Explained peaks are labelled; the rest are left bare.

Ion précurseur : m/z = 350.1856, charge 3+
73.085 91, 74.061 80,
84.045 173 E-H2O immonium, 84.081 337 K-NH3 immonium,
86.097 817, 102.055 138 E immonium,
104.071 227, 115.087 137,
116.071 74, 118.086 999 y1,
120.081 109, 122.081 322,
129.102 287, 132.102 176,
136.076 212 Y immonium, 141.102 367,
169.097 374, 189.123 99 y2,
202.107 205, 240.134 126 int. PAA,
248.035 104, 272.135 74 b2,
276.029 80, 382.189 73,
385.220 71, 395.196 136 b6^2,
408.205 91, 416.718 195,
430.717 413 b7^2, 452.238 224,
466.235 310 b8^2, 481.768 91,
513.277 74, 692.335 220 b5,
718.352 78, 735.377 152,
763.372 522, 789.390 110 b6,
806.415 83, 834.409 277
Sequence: RDKYEPAAV 0.99
Modifications: none
Calculated mass: 1047.5349 Da
Intensity explained: 38%
Observed mass: 1047.535 Da
Residues the ladder does not order: R1-D2, K3-E5

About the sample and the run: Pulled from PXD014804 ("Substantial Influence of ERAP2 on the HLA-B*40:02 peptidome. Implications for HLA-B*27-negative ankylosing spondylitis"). The sample was obtained from Homo sapiens. Sample conditions: strain: HMy2.C1R transfected with HLA-B*40:02; material: B lymphoblastoid cells; extract: HLA class I-bound peptides (W6/32 immunoaffinity, acid elution). Undigested sample; no protease applied. Precursors were fragmented using HCD; instrument: Q Exactive.